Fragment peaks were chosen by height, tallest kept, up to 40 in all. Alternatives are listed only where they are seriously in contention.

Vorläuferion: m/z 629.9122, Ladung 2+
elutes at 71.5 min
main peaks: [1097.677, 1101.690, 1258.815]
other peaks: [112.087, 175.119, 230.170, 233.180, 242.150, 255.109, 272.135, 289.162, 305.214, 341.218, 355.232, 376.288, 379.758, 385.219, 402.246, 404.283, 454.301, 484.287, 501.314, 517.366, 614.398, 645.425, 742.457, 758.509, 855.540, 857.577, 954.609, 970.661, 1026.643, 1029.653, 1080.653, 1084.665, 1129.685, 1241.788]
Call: (+304.21)-VIQIVINR 0.99
Intensity explained: 43%
Protein: AP-2 complex subunit alpha-2 (Ap2a2, P18484)
Species: Rattus norvegicus
Residues the ladder does not order: none
Peak identities: 175.119 is y1 | 289.162 is y2 | 402.246 is y3 | 501.314 is y4 | 614.398 is y5 | 742.457 is y6 | 855.540 is y7 | 404.283 is b1 | 517.366 is b2 | 645.425 is b3 | 758.509 is b4 | 857.577 is b5 | 970.661 is b6 | 272.135 is y2-NH3 | 385.219 is y3-NH3 | 484.287 is y4-NH3 | 376.288 is a1 | 1258.815 is precursor | 341.218 is internal QIV | 355.232 is internal IQI | 454.301 is internal IQIV | 112.087 is imm. R-NH3 | 305.214 is intact tag

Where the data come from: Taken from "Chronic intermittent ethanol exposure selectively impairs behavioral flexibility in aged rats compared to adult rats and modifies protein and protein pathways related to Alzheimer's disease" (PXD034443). Origin (species): Rattus norvegicus. Recorded for this sample: material: hippocampus; time: aged (70 weeks old at start); tmt mix: ethanol gavage and water gavage rats; fraction: 19. Digested with trypsin. The data come from Q Exactive HF.